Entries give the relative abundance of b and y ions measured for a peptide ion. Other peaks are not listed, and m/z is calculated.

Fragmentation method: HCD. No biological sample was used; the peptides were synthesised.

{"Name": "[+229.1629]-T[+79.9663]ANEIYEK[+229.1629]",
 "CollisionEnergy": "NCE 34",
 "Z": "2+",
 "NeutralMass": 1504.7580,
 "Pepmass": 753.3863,
 "Mz": [376.276,411.184,482.221,505.318,596.264,668.382,725.307,781.466,838.391,910.508,1001.454,1024.551,1095.588,1130.497],
 "i": [869,450,90,470,90,999,180,400,110,160,50,250,380,40],
 "annotation": ["y1+","b1+","b2+","y2+","b3+","y3+","b4+","y4+","b5+","y5+","b6+","y6+","y7+","b7+"]}

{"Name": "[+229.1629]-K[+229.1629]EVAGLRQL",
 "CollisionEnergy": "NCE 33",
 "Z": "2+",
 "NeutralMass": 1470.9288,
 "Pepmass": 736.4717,
 "Mz": [260.160,416.262,443.792,472.302,528.845,529.346,586.367,587.428,606.895,670.924,716.471,756.473,815.539,885.515,886.576,943.598,1056.682],
 "i": [30,50,40,60,70,50,120,150,999,380,290,260,70,130,90,40,40],
 "annotation": ["y2+","y3+","b4++","b5++","b6++","y4+","y5+","b1+","b7++","b8++","b2+","y7+","b3+","y8+","b4+","b5+","b6+"]}

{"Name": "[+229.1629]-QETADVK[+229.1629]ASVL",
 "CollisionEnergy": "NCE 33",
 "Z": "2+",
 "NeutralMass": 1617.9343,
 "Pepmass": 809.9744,
 "Mz": [231.170,358.229,487.271,588.319,615.858,651.377,659.356,694.893,744.427,746.497,774.383,845.566,873.452,960.593,1031.630,1132.677,1261.720],
 "i": [50,280,260,160,360,380,120,739,999,170,579,400,140,90,80,130,120],
 "annotation": ["y2+","b1+","b2+","b3+","b7++","b8++","b4+","b9++","b10++","y5+","b5+","y6+","b6+","y7+","y8+","y9+","y10+"]}

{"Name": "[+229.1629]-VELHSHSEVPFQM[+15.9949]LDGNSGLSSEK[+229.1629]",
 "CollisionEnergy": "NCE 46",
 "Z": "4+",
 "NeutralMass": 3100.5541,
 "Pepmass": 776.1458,
 "Mz": [329.239,354.716,376.276,383.535,398.232,416.558,458.281,466.761,505.318,510.277,554.296,571.365,574.799,592.350,624.333,668.351,672.859,679.382,708.424,746.393,792.466,795.456,810.423,849.488,932.515,936.520,1019.547,1107.584,1148.590,1247.658],
 "i": [170,110,849,40,80,30,729,330,340,410,40,749,999,490,739,40,80,799,659,70,80,460,30,160,100,70,50,30,160,80],
 "annotation": ["b1+","b4++","y1+","b8+++","b5++","b9+++","b2+","b6++","y2+","b7++","y9++","b3+","b8++","y3+","b9++","y11++","b10++","y4+","b4+","b11++","y5+","b5+","b12++","y6+","b6+","y7+","b7+","y9+","b8+","b9+"]}

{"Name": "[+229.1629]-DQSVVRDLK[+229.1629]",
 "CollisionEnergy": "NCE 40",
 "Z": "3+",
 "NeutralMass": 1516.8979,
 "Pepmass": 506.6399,
 "Mz": [345.197,376.276,380.748,430.282,457.766,473.256,489.360,515.280,523.332,560.288,571.822,587.361,604.387,659.356,758.425,859.556,1045.657,1142.637],
 "i": [599,709,50,50,130,430,669,420,80,999,60,609,509,659,190,20,10,10],
 "annotation": ["b1+","y1+","y4++","y5++","b6++","b2+","y2+","b7++","y7++","b3+","b8++","y8++","y3+","b4+","b5+","y5+","y7+","b8+"]}

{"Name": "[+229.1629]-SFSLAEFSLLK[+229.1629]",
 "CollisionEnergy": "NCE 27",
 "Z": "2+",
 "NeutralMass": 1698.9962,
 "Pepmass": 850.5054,
 "Mz": [317.202,376.276,464.271,489.360,551.303,602.444,664.387,689.476,735.424,836.544,864.466,965.587,1011.535,1036.624,1098.567,1149.708,1211.651,1236.740,1324.735,1383.808],
 "i": [360,999,310,470,310,200,370,320,340,330,400,180,140,210,90,50,90,90,100,40],
 "annotation": ["b1+","y1+","b2+","y2+","b3+","y3+","b4+","y4+","b5+","y5+","b6+","y6+","b7+","y7+","b8+","y8+","b9+","y9+","b10+","y10+"]}

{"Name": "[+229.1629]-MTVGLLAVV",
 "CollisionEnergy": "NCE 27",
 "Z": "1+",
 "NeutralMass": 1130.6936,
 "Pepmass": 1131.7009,
 "Mz": [361.211,462.258,561.327,618.348,731.432,771.497,844.516,915.553,1014.622],
 "i": [100,150,300,200,629,20,839,999,839],
 "annotation": ["b1+","b2+","b3+","b4+","b5+","y8+","b6+","b7+","b8+"]}

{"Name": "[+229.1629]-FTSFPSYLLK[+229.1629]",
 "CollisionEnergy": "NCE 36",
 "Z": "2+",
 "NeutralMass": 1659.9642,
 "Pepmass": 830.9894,
 "Mz": [376.276,377.239,475.300,478.286,489.360,565.318,602.444,712.387,765.507,852.539,896.472,949.592,1059.535,1096.660,1172.619,1183.692,1284.740,1285.703],
 "i": [669,440,30,310,410,609,250,639,130,110,140,999,190,170,200,160,220,190],
 "annotation": ["y1+","b1+","y6++","b2+","y2+","b3+","y3+","b4+","y4+","y5+","b6+","y6+","b7+","y7+","b8+","y8+","y9+","b9+"]}